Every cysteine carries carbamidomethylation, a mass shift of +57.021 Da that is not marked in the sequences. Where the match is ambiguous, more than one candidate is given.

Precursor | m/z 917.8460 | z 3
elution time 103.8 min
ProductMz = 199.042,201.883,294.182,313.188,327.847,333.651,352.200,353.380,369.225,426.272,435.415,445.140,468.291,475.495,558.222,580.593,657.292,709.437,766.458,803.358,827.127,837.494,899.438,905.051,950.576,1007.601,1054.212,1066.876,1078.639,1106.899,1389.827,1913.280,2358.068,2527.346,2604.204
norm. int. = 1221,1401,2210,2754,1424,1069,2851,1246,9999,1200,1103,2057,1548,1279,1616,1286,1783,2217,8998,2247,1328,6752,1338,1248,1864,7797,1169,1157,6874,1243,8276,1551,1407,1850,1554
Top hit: QSMDLVELVSLFPTLAGLAGLQVPPR, 90%
Modifications: none
Calculated monoisotopic mass: 2750.5041 Da
Precursor mass error: +4.4 ppm
Matched intensity: 74%
Cleavages seen: 10 of 25
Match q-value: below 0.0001
Source protein: Iduronate 2-sulfatase (IDS, P22304)
Residues: 396-421
Species: Homo sapiens
Stretches of unproven order: Q1-E7, L8-F12, P13-L15, L21-Q22, P24-R26
Matched peaks:
m/z 369.225: y3
m/z 468.291: y4
m/z 709.437: y6
m/z 766.458: y7
m/z 837.494: y8
m/z 950.576: y9
m/z 1007.601: y10
m/z 1078.639: y11
m/z 1389.827: y14
m/z 803.358: b7
m/z 352.200: y3-NH3
m/z 445.140: b4-NH3
m/z 558.222: b5-NH3
m/z 657.292: b6-NH3
m/z 294.182: int VPP
m/z 313.188: int AGLA

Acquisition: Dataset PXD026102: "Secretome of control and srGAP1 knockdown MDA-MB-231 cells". The sample was prepared from Homo sapiens. Experimental condition: strain: MDA-MB-231; material: conditioned medium (secretome); health: breast cancer; time: 48 h conditioning. Digestion: trypsin. Note that the instrument was Q Exactive HF.